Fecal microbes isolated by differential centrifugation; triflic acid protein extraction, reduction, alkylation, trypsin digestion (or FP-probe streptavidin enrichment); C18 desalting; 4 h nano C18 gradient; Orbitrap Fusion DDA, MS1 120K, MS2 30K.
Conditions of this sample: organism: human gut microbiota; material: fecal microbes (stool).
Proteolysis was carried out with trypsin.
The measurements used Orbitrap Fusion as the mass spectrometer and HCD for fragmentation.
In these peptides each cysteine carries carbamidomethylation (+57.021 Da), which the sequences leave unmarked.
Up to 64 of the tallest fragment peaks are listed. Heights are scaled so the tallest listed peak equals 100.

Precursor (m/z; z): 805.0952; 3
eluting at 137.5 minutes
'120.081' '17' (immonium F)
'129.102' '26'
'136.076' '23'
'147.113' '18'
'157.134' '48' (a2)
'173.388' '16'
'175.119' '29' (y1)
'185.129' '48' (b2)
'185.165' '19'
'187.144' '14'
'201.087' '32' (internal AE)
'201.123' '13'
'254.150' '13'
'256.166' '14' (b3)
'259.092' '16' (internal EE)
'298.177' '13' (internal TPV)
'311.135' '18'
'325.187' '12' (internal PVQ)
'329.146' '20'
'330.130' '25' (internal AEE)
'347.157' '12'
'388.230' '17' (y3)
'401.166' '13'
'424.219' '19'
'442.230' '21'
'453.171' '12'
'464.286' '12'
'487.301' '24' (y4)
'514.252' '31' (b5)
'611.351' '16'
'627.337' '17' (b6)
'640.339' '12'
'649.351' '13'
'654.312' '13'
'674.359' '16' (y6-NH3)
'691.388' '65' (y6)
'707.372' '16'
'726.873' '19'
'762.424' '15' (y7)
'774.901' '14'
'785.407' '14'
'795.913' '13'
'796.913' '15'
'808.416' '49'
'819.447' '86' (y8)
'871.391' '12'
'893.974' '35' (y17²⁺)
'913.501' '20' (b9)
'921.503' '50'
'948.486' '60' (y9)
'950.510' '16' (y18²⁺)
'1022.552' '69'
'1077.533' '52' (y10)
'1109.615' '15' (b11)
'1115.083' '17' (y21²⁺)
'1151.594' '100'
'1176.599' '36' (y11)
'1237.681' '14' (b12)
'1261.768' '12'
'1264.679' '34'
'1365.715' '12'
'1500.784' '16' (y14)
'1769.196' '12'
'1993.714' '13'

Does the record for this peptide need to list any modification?
No modifications to list.

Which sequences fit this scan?
AIAEEIGKTPVQVEEGAGFVVNR
Assignment confidence: 0.99
Other possibilities: -
Apparently also in the isolation window: SGTTLETLTNEAFVK, charge 2, m/z 805.92; its peaks: y1 147.113, b4 347.157, y4 464.286, y6 707.372, y7 808.416, y8 921.503, y9 1022.552, y10 1151.594, y11 1264.679